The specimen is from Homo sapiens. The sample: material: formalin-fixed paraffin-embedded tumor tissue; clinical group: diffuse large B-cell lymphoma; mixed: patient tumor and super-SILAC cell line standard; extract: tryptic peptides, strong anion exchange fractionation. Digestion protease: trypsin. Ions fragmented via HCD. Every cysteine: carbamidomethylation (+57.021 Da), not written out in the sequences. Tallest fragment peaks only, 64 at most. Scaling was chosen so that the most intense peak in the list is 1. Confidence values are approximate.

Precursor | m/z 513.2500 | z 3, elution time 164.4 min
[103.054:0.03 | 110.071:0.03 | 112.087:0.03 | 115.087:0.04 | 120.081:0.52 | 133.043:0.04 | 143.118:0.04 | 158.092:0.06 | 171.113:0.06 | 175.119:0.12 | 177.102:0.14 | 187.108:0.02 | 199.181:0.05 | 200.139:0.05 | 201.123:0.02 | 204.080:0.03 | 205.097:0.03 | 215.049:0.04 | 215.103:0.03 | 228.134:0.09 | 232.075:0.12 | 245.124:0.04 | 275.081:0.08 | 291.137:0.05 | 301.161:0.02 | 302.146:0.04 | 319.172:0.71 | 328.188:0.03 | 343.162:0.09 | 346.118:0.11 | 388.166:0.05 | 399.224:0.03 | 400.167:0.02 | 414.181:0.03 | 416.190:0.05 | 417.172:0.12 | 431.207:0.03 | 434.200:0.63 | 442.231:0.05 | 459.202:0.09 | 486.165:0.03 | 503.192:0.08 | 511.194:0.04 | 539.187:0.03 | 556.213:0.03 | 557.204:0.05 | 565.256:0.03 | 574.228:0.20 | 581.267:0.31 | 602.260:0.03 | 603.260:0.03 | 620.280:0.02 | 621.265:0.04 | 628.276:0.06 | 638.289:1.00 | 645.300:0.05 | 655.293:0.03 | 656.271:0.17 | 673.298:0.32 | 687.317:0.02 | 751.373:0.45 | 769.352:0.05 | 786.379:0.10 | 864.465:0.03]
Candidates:
1) ACNLDVILGFDGSR via the M+1 peak [90%]
Modified residues: only the fixed ones; Stretches of unproven order: A1-C2, G12-S13
Peaks accounted for: 112.087 is imm. R-NH3, 120.081 is imm. F, 133.043 is imm. C(cam), 143.118 is int(LG-CO), 158.092 is y1-NH3, 171.113 is int(LG), 175.119 is y1, 177.102 is int(GF-CO), 187.108 is int(DV-CO), 200.139 is int(NL-CO), 204.080 is a2, 205.097 is int(GF), 215.103 is int(DV), 228.134 is int(NL), 232.075 is b2, 245.124 is y2-NH3, 275.081 is int(CN), 291.137 is y5++, 301.161 is y3-H2O, 302.146 is y3-NH3, 319.172 is y3, 328.188 is int(LDV), 343.162 is int(NLD), 346.118 is b3, 388.166 is int(CNL), 416.190 is y4-H2O, 417.172 is y4-NH3, 431.207 is a4, 434.200 is y4, 442.231 is int(NLDV), 459.202 is b4, 503.192 is int(CNLD), 556.213 is b5-H2O, 557.204 is b5-NH3, 574.228 is b5, 581.267 is y5, 620.280 is y6-H2O, 621.265 is y6-NH3, 638.289 is y6, 645.300 is a6, 655.293 is b6-H2O, 656.271 is b6-NH3, 673.298 is b6, 751.373 is y7, 769.352 is b7-NH3, 786.379 is b7, 864.465 is y8